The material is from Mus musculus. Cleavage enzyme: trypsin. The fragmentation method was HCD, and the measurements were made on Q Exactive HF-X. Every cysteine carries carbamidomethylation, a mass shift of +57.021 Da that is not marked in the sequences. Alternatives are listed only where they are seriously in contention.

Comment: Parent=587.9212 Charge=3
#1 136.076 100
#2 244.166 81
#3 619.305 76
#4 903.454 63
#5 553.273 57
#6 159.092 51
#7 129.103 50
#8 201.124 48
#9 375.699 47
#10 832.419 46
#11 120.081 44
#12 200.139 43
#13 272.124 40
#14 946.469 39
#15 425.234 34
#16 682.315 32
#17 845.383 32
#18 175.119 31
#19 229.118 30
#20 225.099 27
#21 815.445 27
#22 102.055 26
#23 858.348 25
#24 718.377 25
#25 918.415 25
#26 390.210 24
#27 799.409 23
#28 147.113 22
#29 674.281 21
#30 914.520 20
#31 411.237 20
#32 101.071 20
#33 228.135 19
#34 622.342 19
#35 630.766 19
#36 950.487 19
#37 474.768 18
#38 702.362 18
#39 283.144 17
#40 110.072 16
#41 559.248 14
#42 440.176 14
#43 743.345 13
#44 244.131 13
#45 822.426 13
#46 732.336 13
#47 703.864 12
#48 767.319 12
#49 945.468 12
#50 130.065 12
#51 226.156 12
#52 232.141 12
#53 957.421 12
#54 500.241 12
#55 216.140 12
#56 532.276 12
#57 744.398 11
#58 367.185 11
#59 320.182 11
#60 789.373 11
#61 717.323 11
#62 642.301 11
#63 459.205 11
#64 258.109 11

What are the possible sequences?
{"VEWSSDTVDNEHMGR": "99%"}

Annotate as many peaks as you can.
Imm-E 102.055; Imm-H 110.072; Imm-W 159.092; y1+ 175.119; a2+ 201.124; b2+ 229.118; y2+ 232.141; y4+ 500.241; y11++ 630.766; y12++ 674.281; y13++ 767.319; y7+ 858.348; y8+ 957.421
Likely also present: DGVANVSIEDR (2+, m/z 587.79): b3+ 272.124; y4+ 532.276; y5+ 619.305; y6+ 718.377; y7+ 832.419; y8+ 903.454